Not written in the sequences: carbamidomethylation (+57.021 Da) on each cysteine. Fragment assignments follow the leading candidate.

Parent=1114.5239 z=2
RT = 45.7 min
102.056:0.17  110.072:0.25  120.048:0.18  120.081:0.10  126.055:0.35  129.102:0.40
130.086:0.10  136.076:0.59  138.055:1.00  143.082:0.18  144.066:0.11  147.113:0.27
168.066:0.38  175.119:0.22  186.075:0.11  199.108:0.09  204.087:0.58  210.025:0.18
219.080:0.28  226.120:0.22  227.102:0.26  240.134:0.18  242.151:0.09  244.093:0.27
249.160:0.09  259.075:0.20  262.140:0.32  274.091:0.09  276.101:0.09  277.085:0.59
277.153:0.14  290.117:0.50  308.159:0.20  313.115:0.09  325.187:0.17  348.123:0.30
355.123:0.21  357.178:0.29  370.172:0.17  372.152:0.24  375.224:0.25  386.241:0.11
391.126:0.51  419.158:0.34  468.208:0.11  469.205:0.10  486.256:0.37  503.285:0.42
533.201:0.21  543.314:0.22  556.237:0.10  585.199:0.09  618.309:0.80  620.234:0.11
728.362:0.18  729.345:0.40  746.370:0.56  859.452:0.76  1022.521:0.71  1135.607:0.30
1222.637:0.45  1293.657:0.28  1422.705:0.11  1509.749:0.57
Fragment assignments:
| m/z | ion |
|---|---|
| 147.11 | y1 |
| 262.14 | y2 |
| 375.22 | y3 |
| 503.29 | y4 |
| 618.31 | y5 |
| 746.37 | y6 |
| 859.45 | y7 |
| 1022.52 | y8 |
| 1135.61 | y9 |
| 1222.64 | y10 |
| 1293.66 | y11 |
| 1422.71 | y12 |
| 1509.75 | y13 |
| 143.08 | b2 |
| 290.12 | b3 |
| 419.16 | b4 |
| 533.20 | b5 |
| 620.23 | b6 |
| 129.10 | y1-H2O |
| 130.09 | y1-NH3 |
| 486.26 | y4-NH3 |
| 728.36 | y6-H2O |
| 729.35 | y6-NH3 |
| 226.12 | b3-CH4SO |
| 469.21 | b5-CH4SO |
| 556.24 | b6-CH4SO |
| 219.08 | int AM(+15.99) |
| 242.15 | int LQ |
| 244.09 | int EN |
| 249.16 | int LY-CO |
| 259.08 | int M(+15.99)E-H2O |
| 277.09 | int M(+15.99)E |
| 277.15 | int LY |
| 348.12 | int AM(+15.99)E |
| 357.18 | int LQD |
| 372.15 | int QDQ |
| 391.13 | int M(+15.99)EN |
| 102.06 | imm(E) |
| 136.08 | imm(Y) |
ID: AAM(+15.99)ENSVSEASLYLQDQLDK
Estimated probability: 99%
Could also be: -
Modifications: oxidation on M3; Chemical formula: C93H150N24O37S; Calculated mass: 2227.0314 Da; Error: +0.8 ppm; Backbone bonds with an ion: 18 of 19; Measured neutral mass: 2227.033 Da; Order not shown by the fragments: none

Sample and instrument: This sample is of Homo sapiens origin. Sample conditions: material: ejaculated spermatozoa. Digestion of the proteins employed trypsin. Fragmentation by HCD.